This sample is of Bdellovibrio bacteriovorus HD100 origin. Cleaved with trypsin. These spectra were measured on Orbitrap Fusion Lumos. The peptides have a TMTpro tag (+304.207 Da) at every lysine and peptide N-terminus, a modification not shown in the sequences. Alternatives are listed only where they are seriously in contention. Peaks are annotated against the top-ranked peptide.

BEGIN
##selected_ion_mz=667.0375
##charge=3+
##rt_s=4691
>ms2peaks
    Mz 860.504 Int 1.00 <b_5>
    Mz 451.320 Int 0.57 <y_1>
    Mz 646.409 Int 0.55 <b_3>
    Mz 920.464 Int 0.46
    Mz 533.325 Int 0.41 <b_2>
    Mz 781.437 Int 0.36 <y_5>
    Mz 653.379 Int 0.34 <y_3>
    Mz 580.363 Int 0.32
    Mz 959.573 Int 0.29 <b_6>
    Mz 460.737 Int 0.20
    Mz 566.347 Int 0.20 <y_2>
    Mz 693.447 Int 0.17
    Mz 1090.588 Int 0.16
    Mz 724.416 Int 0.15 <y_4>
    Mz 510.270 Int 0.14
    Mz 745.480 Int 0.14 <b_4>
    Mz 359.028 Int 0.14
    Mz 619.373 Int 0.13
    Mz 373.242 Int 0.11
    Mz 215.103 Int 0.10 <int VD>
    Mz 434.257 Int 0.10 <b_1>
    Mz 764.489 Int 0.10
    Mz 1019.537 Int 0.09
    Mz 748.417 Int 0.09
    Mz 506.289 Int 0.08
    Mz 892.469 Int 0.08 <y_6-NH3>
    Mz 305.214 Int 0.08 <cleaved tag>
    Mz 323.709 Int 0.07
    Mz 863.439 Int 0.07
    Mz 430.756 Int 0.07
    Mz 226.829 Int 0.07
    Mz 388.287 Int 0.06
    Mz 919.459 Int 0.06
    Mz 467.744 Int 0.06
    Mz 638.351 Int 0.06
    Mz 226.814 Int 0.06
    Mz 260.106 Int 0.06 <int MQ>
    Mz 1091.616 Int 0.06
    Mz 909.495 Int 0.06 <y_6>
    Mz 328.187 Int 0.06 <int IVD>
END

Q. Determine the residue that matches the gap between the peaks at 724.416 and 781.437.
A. The observed gap, 57.021, agrees with the residue mass of glycine (G), 57.021.

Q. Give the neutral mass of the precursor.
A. The value is 1998.091 Da, the product of (m/z − 1.00728) and 3.

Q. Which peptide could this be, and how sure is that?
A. EVIVDVMQGASDK (99%)
Likely also present: SNLEDGVAFAIEK (3+, m/z 667.71): b_2 506.289, y_2 580.363, b_3 619.373, y_3 693.447, b_4 748.417, y_4 764.489, b_5 863.439, b_6 920.464, b_7 1019.537